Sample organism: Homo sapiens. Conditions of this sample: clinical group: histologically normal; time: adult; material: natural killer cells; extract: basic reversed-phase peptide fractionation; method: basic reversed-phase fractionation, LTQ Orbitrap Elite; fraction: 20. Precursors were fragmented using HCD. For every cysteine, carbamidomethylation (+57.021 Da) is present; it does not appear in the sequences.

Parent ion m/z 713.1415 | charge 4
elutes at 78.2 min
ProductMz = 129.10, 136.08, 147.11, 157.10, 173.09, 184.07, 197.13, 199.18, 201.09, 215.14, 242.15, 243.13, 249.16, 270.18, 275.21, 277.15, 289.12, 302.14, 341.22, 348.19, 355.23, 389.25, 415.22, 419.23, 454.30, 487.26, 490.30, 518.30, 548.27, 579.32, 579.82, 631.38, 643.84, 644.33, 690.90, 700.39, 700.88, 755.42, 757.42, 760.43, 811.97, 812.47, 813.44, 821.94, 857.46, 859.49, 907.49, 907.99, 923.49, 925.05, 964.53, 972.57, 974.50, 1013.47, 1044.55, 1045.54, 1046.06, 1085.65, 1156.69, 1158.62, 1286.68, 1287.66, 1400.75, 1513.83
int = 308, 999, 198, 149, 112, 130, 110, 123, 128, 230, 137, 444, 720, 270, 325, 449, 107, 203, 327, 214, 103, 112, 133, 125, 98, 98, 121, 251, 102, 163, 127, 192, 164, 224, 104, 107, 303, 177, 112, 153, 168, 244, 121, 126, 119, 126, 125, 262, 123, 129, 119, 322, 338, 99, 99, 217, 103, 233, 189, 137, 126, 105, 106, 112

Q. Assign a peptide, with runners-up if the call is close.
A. YLAAVLEYLTAEILELAGNAARDNKK, probability 99%

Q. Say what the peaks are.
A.
129.10  y1-H2O
136.08  Imm-Y
147.11  y1
242.15  AAV internal
249.16  a2
275.21  y2
277.15  b2
302.14  TAE internal
348.19  b3
355.23  LAAV internal
389.25  y3
415.22  LTAE internal
419.23  b4
487.26  y9(2+)
490.30  a5
518.30  b5
579.32  y11(2+)
631.38  b6
643.84  y12(2+)
700.39  y13(2+)
760.43  b7
907.49  y17(2+)
923.49  b8
1044.55  y10
1286.68  y12

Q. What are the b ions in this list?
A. b2, b3, b4, b5, b6, b7 and b8.